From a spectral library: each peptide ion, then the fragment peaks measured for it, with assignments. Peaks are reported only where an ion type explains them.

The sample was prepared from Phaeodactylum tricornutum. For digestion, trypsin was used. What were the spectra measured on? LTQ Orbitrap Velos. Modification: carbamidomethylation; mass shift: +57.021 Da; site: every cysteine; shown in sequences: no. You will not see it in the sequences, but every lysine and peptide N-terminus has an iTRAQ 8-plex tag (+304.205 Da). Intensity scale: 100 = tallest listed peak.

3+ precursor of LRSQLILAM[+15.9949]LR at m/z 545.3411
158.092 [2] = y1-NH3;
175.119 [8] = y1;
271.176 [2] = y2-NH3;
287.701 [2] = b2^2;
331.217 [1] = b3^2;
395.247 [2] = b4^2;
418.293 [2] = b1;
442.273 [5] = y4-CH4SO;
451.789 [6] = b5^2;
506.277 [2] = y4;
508.331 [9] = b6^2;
524.007 [100] = precursor-CH4SO^3;
539.336 [2] = precursor-H2O^3;
555.361 [6] = y5-CH4SO;
564.872 [8] = b7^2;
600.392 [8] = b8^2;
619.357 [3] = y5;
665.406 [1] = b9-NH3^2;
668.447 [3] = y6-CH4SO;
673.906 [2] = b9^2;
732.444 [2] = y6;
772.458 [3] = b4-NH3;
885.549 [2] = b5-NH3;
902.572 [1] = b5
Conf.: confident, 99%

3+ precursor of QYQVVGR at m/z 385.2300
101.071 [21] = imm. Q;
136.076 [73] = imm. Y;
175.119 [9] = y1;
232.140 [15] = y2;
331.209 [56] = y3;
361.204 [7] = y6^2;
430.277 [91] = y4;
433.268 [100] = b1;
541.309 [22] = y5-NH3;
558.336 [39] = y5;
579.306 [6] = b2-NH3;
596.331 [26] = b2;
704.371 [5] = y6-NH3;
721.398 [33] = y6;
724.389 [18] = b3
Conf.: fairly confident, 90%

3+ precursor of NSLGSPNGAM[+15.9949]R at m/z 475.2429
175.119 [13] = y1;
299.160 [24] = y6-CH4SO^2;
331.158 [28] = y6^2;
386.215 [15] = y4-CH4SO;
419.253 [50] = b1;
450.213 [17] = y4;
478.290 [18] = a2;
488.274 [32] = b2-H2O;
500.259 [20] = y5-CH4SO;
506.284 [100] = b2;
564.256 [19] = y5;
591.373 [9] = a3;
597.310 [34] = y6-CH4SO;
619.368 [15] = b3;
661.309 [26] = y6;
676.391 [32] = b4;
741.365 [30] = y8-CH4SO;
763.422 [15] = b5;
787.349 [10] = y8-H2O;
805.362 [21] = y8
Conf.: fairly confident, 90%

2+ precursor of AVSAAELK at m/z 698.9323
230.114 [4] = int(SAA);
305.209 [24] = whole tag;
348.252 [13] = a1;
359.156 [5] = int(SAAE);
376.247 [100] = b1;
447.322 [12] = a2;
451.315 [37] = y1;
475.315 [36] = b2;
544.337 [10] = b3-H2O;
562.348 [22] = b3;
564.398 [17] = y2;
615.377 [8] = b4-H2O;
633.385 [21] = b4;
693.444 [7] = y3;
704.423 [21] = b5;
764.479 [7] = y4;
805.473 [7] = a6;
833.463 [30] = b6;
835.521 [5] = y5;
922.548 [9] = y6;
946.544 [8] = b7;
1021.620 [6] = y7
Conf.: confident, 99%

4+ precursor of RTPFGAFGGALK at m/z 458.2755
226.161 [2] = y1^2;
262.119 [1] = int(FGG);
282.703 [12] = y2^2;
432.253 [2] = b5^2;
451.314 [69] = y1;
453.775 [3] = precursor-H2O^4;
467.772 [18] = b6^2;
541.306 [12] = b7^2;
564.398 [10] = y2;
569.817 [23] = b8^2;
598.327 [100] = b9^2;
633.846 [62] = b10^2;
934.534 [3] = b6;
1195.650 [3] = b9
Conf.: confident, 99%